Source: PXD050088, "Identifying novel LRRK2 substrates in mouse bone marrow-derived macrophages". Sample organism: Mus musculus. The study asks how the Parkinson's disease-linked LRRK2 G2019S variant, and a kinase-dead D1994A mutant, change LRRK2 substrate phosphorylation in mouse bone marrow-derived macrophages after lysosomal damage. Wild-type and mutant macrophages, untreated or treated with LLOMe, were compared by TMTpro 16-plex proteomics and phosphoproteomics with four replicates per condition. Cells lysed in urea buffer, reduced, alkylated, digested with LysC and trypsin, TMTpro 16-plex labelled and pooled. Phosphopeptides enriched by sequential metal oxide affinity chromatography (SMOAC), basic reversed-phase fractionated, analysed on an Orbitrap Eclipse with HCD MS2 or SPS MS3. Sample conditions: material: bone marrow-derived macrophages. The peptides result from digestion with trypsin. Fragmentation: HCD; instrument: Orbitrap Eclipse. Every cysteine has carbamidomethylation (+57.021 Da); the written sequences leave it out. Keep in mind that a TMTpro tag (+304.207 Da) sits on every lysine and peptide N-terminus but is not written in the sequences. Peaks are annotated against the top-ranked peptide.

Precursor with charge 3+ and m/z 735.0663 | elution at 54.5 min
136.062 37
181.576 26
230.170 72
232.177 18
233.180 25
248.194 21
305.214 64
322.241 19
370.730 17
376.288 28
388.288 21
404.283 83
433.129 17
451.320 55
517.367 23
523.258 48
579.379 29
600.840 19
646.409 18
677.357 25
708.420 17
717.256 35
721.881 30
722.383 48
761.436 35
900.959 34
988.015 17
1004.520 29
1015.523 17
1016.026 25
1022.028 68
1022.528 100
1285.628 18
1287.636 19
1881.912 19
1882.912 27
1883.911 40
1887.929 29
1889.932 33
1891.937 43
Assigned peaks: 451.32 y(1) +K | 579.38 y(3) +GA | 708.42 y(4) +E | 721.88 y(10) 2+ | 404.28 b(1) +V | 517.37 b(2) +I | 646.41 b(3) +E | 761.44 b(4) +D | 1004.52 b(6) +NE | 376.29 a(1) | 305.21 whole tag | 722.38 y(10) 2+ isotope
Sequence: VIEDNEYTAREGAK
Certainty: almost certain
Modifications: only the fixed ones
Molecular formula: C83[13C]14H157N21[15N]4O32
Calculated monoisotopic mass: 2202.1778 Da
Mass error: -0.3 ppm
Share of listed intensity explained: 34%
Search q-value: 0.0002
Organism: Mus musculus